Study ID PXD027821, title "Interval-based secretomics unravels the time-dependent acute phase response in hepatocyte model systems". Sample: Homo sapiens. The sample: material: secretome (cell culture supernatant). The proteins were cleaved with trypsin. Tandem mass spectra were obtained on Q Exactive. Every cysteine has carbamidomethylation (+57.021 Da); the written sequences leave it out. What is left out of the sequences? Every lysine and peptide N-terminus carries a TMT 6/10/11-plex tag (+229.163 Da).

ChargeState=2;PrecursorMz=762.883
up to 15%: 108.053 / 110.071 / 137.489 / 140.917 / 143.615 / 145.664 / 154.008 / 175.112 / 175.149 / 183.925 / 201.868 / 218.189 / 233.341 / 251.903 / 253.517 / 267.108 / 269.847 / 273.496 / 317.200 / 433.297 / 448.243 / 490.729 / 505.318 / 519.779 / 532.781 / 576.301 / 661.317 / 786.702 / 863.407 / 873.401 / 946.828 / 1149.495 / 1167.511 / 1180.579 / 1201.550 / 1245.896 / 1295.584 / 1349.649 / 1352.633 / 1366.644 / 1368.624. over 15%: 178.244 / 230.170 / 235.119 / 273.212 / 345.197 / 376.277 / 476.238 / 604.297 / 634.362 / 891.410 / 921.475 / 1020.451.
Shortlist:
1) DMQGTEEEK (99%)
Elemental formula: C57[13C]8H107N13[15N]2O24S
Matched intensity: 56%
Backbone bonds with an ion: 7 of 8
Protein match: Microtubule-associated protein 2 (MAP2, P11137)
Residues the ladder does not order: T5-E6
Peaks accounted for:
m/z 230.17: intact tag
m/z 317.20: a1
m/z 345.20: b1
m/z 376.28: y1
m/z 448.24: a2
m/z 476.24: b2
m/z 505.32: y2
m/z 576.30: a3
m/z 604.30: b3
m/z 634.36: y3
m/z 661.32: b4
m/z 873.40: b6-H2O
m/z 891.41: b6
m/z 921.48: y6
m/z 1020.45: b7
m/z 1149.50: b8
m/z 1180.58: y8